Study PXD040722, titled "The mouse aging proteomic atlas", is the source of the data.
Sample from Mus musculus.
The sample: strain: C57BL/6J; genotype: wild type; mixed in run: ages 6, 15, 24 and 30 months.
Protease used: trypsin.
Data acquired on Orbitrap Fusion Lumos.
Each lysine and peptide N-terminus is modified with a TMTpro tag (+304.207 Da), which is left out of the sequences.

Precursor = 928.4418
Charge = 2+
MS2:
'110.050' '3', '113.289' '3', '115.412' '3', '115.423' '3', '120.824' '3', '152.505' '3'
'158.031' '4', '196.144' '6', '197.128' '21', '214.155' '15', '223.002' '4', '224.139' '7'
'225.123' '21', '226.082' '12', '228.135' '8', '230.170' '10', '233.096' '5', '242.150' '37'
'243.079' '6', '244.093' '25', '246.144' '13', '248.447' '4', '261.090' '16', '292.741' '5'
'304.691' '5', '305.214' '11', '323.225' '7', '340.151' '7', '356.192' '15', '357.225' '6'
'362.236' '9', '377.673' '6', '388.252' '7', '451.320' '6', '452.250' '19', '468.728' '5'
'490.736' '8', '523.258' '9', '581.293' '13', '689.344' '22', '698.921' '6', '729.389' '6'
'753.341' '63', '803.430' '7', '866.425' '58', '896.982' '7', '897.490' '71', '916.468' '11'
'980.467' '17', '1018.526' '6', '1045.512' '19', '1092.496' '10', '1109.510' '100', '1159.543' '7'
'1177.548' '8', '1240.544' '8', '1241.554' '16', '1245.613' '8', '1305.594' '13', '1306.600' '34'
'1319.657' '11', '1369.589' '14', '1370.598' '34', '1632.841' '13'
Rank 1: M(ox)EGDLNEMEIQLN
Est. probability: 0.99
Formula: C70[13C]7H127N17[15N]2O29S2
Theoretical neutral mass: 1854.8664 Da
Error: +1.4 ppm
Share of listed intensity explained: 43%
Precursor neutral mass: 1854.869 Da
Peak labels: 228.135 y2-H2O; 246.144 y2; 305.214 intact tag; 356.192 y3-H2O; 452.250 b1; 581.293 b2; 689.344 b4-CH4SO; 753.341 b4; 866.425 b5; 916.468 b6-CH4SO; 980.467 b6; 1045.512 b7-CH4SO; 1109.510 b7; 1240.544 b8; 1305.594 b9-CH4SO; 1369.589 b9